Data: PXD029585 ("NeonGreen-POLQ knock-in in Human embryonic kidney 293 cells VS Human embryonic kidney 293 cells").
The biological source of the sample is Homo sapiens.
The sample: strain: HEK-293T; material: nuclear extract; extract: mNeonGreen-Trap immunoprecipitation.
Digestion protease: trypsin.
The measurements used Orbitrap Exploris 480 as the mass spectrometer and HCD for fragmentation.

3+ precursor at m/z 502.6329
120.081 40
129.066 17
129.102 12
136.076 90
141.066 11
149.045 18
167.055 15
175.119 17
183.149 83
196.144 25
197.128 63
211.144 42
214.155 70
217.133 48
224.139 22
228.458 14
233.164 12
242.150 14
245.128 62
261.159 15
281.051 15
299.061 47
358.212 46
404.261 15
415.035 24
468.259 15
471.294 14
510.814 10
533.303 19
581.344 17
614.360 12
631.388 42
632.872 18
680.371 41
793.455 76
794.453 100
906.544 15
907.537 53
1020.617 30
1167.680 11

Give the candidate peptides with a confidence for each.
QLPFLLYQVTRK - very strong

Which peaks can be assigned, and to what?
120.081,immonium F
129.102,y1-H2O
136.076,immonium Y
183.149,int(LP-CO)
211.144,int(LP)
214.155,a2
217.133,int(PF-CO)
224.139,b2-H2O
233.164,int(FL-CO)
242.150,b2
245.128,int(PF)
261.159,int(FL)
358.212,int(LPF)
404.261,y3
468.259,b4-H2O
471.294,int(LPFL)
510.814,y8++
581.344,b5-H2O
614.360,y5-NH3
631.388,y5
632.872,y10++
794.453,y6
907.537,y7
1020.617,y8
1167.680,y9

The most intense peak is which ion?
The peak at m/z 794.453 comes from y6, that is, the last 6 residues (YQVTRK), charge 1+.